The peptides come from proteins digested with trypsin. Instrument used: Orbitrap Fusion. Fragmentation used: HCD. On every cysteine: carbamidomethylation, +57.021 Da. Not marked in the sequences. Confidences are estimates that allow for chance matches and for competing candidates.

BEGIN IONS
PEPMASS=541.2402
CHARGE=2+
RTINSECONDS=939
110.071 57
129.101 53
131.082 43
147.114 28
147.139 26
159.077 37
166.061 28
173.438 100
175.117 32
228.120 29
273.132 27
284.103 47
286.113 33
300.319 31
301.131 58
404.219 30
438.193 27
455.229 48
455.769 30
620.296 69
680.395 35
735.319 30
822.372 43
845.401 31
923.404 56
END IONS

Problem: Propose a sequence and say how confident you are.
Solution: SATSDSEATGR (99%)

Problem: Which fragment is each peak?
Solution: 131.082 (a2), 159.077 (b2), 175.117 (y1), 404.219 (y4), 620.296 (y6), 735.319 (y7), 822.372 (y8), 923.404 (y9)

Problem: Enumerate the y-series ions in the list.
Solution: y1, y4, y6, y7, y8 and y9.